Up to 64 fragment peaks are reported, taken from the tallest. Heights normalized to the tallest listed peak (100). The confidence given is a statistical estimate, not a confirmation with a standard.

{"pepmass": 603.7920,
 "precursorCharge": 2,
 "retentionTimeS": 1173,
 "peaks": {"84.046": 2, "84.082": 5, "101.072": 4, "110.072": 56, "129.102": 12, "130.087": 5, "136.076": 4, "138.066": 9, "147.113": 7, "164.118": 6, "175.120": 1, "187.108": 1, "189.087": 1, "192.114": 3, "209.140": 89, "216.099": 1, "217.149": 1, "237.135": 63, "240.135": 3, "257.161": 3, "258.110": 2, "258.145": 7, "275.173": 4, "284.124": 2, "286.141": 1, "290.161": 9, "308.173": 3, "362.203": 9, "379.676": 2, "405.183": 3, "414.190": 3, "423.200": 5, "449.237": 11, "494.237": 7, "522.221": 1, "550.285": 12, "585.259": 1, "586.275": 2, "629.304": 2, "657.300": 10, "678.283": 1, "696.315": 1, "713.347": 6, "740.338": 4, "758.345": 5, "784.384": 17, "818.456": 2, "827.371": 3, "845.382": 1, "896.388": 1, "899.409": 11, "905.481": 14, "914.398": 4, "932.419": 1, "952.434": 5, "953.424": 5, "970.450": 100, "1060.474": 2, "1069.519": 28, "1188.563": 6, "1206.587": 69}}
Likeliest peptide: HVADAYTSSQK 99%
Modified residues: none
Chemical formula: C51H79N15O19
Calculated monoisotopic mass: 1205.5677 Da
Protein match: Torsin-1A-interacting protein 2 (TOR1AIP2, Q8NFQ8)
Residues: 314-324
Organism: Homo sapiens
Order not shown by the fragments: none
Ion assignments: y9 = 970.450; a2 = 209.140; b2 = 237.135; H immonium = 110.072; y10 = 1069.519; y7 = 784.384; y5 = 550.285; y1-H2O = 129.102; y8 = 899.409; y4 = 449.237; b6 = 657.300; b3-H2O = 290.161; y3 = 362.203; b5 = 494.237; y1 = 147.113; y2-NH3 = 258.145; y6 = 713.347; b4 = 423.200; y9-NH3 = 953.424; K-NH3 immonium = 84.082; y1-NH3 = 130.087; y9-H2O = 952.434; b7 = 758.345; b7-H2O = 740.338; Q immonium = 101.072; y2 = 275.173; b9-H2O = 914.398; Y immonium = 136.076; y2-H2O = 257.161; b8-H2O = 827.371; b8-H2O++ = 414.190; b3 = 308.173; b7++ = 379.676; b10 = 1060.474; a6 = 629.304; Q-NH3 immonium = 84.046; int. ADA = 258.110; int. SQ = 216.099; b10-NH3++ = 522.221; b8 = 845.382; b9 = 932.419; int. TS = 189.087; int. VAD = 286.141; y6-NH3 = 696.315

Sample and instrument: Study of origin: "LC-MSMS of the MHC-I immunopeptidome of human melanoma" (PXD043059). Material from Homo sapiens was analysed. Sample details: extract: MHC class I immunoprecipitated peptides. Proteolytic digestion was not part of the sample preparation. The data come from orbitrap.